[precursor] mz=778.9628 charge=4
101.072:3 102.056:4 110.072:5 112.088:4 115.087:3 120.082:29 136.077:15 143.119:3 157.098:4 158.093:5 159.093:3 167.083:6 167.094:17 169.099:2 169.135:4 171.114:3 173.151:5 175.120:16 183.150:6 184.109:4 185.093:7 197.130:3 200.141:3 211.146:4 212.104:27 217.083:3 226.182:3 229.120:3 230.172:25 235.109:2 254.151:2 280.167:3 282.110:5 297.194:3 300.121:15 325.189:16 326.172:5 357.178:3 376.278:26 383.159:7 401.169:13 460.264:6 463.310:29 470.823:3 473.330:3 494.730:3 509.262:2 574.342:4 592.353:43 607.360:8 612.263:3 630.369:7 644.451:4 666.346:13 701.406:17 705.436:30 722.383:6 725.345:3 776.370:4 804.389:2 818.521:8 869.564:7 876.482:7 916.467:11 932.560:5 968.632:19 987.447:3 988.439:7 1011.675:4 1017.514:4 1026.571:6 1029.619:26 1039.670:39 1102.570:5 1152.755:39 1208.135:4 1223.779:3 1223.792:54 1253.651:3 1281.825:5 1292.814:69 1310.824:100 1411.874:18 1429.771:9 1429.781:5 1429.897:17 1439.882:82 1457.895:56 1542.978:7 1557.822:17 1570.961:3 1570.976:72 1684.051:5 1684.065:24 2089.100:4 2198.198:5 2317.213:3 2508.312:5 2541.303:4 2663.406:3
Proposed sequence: [+229.1629]-GK[+229.1629]PQVALASFIIPSDTPNIIESK[+229.1629]
How sure: firm
PTMs: a TMT 6/10/11-plex tag on the N-terminus, a TMT 6/10/11-plex tag on K2 and a TMT 6/10/11-plex tag on K23
Monoisotopic mass: 3111.8152 Da
Error: +2.2 ppm
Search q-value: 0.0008
Protein's organism: Cupriavidus necator
Measured neutral mass: 3111.822 Da
Identified fragments: 376.278: y1 +K[+229.1629] | 463.310: y2 +S | 592.353: y3 +E | 705.436: y4 +I | 818.521: y5 +I | 932.560: y6 +N | 1029.619: y7 +P | 1429.771: y11 | 644.451: b2 +[+229.1629]-GK[+229.1629] | 869.564: b4 +PQ | 968.632: b5 +V | 1039.670: b6 +A | 1152.755: b7 +L | 1223.792: b8 +A | 1310.824: b9 +S | 1457.895: b10 +F | 1570.976: b11 +I | 1684.051: b12 +I | 574.342: y3-H2O | 1292.814: b9-H2O | 1439.882: b10-H2O | 1011.675: a6 | 1429.897: a10 | 1542.978: a11 | 143.119: internal VA-CO | 157.098: internal PS-CO | 167.083: internal PS-H2O | 171.114: internal VA | 183.150: internal IP-CO | 184.109: internal PN-CO | 185.093: internal PS | 211.146: internal IP | 212.104: internal PN | 217.083: internal DT | 235.109: internal SF | 282.110: internal PSD-H2O | 300.121: internal PSD | 325.189: internal PQV | 401.169: internal PSDT | 612.263: internal PSDTPN | 101.072: Q immonium | 102.056: E immonium | 120.082: F immonium | 230.172: whole tag

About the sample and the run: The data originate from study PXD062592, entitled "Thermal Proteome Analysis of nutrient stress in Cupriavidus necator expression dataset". The sample is from Cupriavidus necator H16. The enzyme used for digestion was trypsin. Instrument for these spectra: Q Exactive. Fragment peaks have been charge-reduced to 1+ wherever their charge could be determined.